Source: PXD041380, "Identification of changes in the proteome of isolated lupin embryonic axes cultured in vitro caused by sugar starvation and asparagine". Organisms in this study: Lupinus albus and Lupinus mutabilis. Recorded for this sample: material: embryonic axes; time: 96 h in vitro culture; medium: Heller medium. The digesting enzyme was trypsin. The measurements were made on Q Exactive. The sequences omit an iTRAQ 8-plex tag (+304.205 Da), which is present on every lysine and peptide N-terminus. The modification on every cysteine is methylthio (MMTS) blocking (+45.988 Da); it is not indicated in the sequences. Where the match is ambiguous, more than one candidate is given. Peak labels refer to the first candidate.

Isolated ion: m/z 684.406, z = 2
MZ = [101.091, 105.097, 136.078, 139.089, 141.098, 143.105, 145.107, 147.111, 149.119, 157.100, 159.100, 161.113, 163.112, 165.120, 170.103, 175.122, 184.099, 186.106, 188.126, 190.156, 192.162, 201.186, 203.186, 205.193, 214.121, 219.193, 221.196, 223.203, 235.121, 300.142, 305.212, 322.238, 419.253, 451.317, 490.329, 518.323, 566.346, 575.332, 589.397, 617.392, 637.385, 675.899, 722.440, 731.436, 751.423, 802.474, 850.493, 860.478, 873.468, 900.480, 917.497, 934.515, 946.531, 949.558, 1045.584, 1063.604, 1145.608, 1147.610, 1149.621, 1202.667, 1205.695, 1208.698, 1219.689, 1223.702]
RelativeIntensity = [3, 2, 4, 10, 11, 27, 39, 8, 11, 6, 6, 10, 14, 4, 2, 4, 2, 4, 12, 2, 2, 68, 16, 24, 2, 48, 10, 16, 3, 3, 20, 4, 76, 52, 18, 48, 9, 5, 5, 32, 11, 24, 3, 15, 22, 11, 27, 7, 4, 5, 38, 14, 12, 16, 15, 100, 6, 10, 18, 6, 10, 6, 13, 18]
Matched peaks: [(451.317, "y1 +K"), (566.346, "y2 +D"), (637.385, "y3 +A"), (751.423, "y4 +N"), (850.493, "y5 +V"), (949.558, "y6 +V"), (419.253, "b1 +N"), (518.323, "b2 +V"), (617.392, "b3 +V"), (731.436, "b4 +N"), (802.474, "b5 +A"), (917.497, "b6 +D"), (900.480, "b6-NH3"), (490.329, "a2"), (589.397, "a3"), (675.899, "precursor-NH3^2"), (305.212, "intact tag")]
Peptide candidates:
  NVVNADK, high
Modified residues: only the fixed ones; Molecular formula: C45[13C]14H102N16[15N]2O18; Share of listed intensity explained: 41%; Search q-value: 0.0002; Neutral mass: 1366.797 Da